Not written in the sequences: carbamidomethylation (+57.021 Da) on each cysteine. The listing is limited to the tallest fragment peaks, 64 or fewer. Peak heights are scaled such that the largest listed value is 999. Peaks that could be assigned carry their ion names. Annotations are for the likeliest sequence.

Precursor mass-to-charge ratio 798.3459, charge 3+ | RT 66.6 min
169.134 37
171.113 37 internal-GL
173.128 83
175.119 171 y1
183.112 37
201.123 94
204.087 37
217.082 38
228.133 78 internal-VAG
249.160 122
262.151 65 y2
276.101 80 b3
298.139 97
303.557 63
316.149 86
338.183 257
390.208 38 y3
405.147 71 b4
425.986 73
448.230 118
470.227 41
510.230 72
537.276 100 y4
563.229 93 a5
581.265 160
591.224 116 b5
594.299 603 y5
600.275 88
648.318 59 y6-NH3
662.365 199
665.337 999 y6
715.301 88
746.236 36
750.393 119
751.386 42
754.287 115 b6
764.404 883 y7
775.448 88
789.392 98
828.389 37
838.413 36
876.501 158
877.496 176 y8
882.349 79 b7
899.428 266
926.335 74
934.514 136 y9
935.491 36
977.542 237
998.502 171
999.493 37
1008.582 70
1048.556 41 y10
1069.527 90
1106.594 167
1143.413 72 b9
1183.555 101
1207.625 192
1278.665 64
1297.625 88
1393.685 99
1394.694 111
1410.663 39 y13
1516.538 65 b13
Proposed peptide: AGM(ox)EWYQTCSN(deam)NGLVAGFQSR, 0.80; else AGM(ox)EWYQTCSNN(deam)GLVAGFQSR, 0.15
These differ only in where the modification sits.
Taxon: Homo sapiens

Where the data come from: The sample comes from Homo sapiens. Conditions of this sample: material: aortic valve leaflet; extract: 4 M guanidine hydrochloride extract (core matrisome), deglycosylated. Digestion enzyme: trypsin. The spectra come from Q Exactive HF, and fragmentation was by HCD.